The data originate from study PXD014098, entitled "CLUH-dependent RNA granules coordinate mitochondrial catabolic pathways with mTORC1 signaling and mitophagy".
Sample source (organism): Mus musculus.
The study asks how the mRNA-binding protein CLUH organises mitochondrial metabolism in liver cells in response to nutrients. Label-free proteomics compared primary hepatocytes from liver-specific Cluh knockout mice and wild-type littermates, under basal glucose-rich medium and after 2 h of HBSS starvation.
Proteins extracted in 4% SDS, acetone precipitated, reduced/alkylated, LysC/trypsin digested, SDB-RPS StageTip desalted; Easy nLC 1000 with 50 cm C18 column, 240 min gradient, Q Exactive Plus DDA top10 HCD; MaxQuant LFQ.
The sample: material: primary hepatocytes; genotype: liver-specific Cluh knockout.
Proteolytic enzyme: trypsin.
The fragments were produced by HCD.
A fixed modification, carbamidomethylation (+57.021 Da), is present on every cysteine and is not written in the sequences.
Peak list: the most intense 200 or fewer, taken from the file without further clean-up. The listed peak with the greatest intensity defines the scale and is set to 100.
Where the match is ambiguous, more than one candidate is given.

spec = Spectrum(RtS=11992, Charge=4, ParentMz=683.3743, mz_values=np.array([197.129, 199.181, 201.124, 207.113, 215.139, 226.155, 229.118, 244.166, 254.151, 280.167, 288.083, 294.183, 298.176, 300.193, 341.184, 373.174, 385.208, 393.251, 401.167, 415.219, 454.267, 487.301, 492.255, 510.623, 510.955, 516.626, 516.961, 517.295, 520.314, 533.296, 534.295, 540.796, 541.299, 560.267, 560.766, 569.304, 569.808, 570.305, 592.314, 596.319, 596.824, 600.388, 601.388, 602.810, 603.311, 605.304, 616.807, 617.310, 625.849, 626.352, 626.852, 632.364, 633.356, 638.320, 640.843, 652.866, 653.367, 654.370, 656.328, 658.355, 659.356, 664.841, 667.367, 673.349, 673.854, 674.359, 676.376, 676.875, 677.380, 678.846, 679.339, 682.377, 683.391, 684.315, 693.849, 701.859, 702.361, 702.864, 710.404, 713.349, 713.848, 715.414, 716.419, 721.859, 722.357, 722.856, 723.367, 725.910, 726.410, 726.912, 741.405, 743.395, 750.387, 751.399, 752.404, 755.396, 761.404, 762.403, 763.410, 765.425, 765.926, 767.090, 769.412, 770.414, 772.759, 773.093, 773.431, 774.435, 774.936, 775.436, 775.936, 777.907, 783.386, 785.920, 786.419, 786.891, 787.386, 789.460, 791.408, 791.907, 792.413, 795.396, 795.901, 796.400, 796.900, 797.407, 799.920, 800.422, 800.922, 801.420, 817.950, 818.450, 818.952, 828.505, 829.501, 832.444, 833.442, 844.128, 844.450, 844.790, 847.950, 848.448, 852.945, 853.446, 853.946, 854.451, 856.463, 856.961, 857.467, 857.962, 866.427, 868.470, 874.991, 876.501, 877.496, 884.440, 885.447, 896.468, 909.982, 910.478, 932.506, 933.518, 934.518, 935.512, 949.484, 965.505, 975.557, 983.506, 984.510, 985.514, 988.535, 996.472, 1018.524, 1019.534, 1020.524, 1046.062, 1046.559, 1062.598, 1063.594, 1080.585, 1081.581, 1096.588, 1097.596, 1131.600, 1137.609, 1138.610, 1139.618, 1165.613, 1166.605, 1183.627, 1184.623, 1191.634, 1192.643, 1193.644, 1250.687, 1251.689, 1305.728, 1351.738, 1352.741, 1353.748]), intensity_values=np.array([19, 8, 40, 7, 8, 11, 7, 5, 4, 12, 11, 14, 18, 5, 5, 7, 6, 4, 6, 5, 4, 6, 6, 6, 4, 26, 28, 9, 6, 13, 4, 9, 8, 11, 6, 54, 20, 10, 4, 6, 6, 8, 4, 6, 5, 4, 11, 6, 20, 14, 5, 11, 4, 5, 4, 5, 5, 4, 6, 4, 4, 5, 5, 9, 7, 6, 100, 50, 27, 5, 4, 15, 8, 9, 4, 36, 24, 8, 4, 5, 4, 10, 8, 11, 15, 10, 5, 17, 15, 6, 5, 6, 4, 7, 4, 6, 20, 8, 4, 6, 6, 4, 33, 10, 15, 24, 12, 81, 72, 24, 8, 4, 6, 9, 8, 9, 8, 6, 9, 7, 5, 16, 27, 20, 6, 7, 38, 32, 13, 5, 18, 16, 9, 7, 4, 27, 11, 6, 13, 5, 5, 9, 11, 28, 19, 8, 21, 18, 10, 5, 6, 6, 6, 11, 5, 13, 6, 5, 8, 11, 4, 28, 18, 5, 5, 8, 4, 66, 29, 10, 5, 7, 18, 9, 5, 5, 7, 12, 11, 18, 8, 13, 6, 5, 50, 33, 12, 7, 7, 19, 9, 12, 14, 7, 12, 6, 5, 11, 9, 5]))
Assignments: 197.129 int(PV); 201.124 b2+; 215.139 int(TI); 226.155 int(PK); 229.118 int(DI); 280.167 int(LSP-H2O); 294.183 y2+; 298.176 int(LSP); 300.193 b3+; 341.184 int(DPK); 385.208 int(SPVT); 415.219 b4+; 454.267 int(PKDI); 492.255 b9++; 516.626 y14+++; 516.961 y14+++ isotope; 517.295 y14+++ 2nd isotope; 540.796 y9++; 541.299 y9++ isotope; 569.304 y10++; 569.808 y10++ isotope; 570.305 y10++ 2nd isotope; 592.314 b11++; 625.849 y11++; 626.352 y11++ isotope; 626.852 y11++ 2nd isotope; 640.843 b12++; 667.367 y12-H2O++; 676.376 y5+; 677.380 y5+ isotope; 682.377 int(PKDIDL); 725.910 y13++; 726.410 y13++ isotope; 726.912 y13++ 2nd isotope; 755.396 b7+; 765.425 y14-H2O++; 765.926 y14-H2O++ isotope; 772.759 y21+++; 773.093 y21+++ isotope; 773.431 y21+++ 2nd isotope; 774.435 y14++; 774.936 y14++ isotope; 775.436 y14++ 2nd isotope; 775.936 y14++ 3rd isotope; 789.460 y6+; 817.950 y15++; 818.450 y15++ isotope; 818.952 y15++ 2nd isotope; 844.128 y23+++; 876.501 y7+; 933.518 y8+; 934.518 y8+ isotope; 965.505 b9-H2O+; 983.506 b9+; 984.510 b9+ isotope; 985.514 b9+ 2nd isotope; 1046.062 y19++; 1046.559 y19++ isotope; 1080.585 y9+; 1081.581 y9+ isotope; 1096.588 b10+; 1097.596 b10+ isotope; 1137.609 y10+; 1138.610 y10+ isotope; 1139.618 y10+ 2nd isotope; 1165.613 b11-H2O+; 1183.627 b11+; 1184.623 b11+ isotope; 1250.687 y11+; 1251.689 y11+ isotope; 1351.738 y12+; 1352.741 y12+ isotope; 1353.748 y12+ 2nd isotope
Best candidate: SLVDPKDIDLSPVTIGFGSIPREFK (secure, 99%)
Modified residues: none
Formula: C125H200N30O38
Calculated monoisotopic mass: 2729.4640 Da
Precursor error: +1.5 ppm
Cleavages seen: 18 of 24
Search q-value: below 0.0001
From protein: Cytochrome P450 2E1 (Cyp2e1, Q05421)
Taxon: Mus musculus
Order not fixed by the main ion series: S1-L2, P5-K6, I8-D9, P21-E23, F24-K25